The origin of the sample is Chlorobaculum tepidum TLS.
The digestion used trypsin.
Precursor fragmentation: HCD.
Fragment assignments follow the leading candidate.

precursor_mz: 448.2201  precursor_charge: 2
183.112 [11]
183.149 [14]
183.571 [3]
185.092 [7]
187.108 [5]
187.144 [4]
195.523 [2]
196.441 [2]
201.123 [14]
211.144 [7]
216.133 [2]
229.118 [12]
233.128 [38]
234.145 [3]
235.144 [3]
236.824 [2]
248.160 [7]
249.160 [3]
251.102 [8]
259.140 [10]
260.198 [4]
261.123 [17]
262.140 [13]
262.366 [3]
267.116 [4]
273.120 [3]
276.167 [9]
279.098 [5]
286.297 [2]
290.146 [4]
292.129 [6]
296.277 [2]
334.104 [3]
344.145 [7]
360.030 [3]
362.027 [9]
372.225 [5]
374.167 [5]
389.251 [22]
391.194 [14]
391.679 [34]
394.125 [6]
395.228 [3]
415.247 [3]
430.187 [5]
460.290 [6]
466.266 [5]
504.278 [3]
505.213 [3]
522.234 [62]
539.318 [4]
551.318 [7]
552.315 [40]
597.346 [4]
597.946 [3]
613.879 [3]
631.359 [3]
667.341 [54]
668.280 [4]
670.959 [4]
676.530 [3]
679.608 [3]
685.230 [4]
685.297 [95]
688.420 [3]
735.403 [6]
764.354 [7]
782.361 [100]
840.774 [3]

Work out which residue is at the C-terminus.
Arginine, R.

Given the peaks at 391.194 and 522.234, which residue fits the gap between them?
The gap comes to 131.040. The residue that fits is methionine (M), residue mass 131.040.

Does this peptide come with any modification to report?
The answer is no.

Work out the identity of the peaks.
290.146 is y2; 391.194 is y3; 522.234 is y4; 685.297 is y5; 391.679 is y6^2+; 211.144 is b2; 273.120 is y2-17; 374.167 is y3-17; 505.213 is y4-17; 183.149 is a2; 233.128 is int. PY-28; 261.123 is int. PY

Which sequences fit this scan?
  IPYMTDR (0.99)

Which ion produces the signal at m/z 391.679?
That peak, m/z 391.679, is y6^2+: the last 6 residues (PYMTDR), charge 2+.

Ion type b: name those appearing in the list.
b2.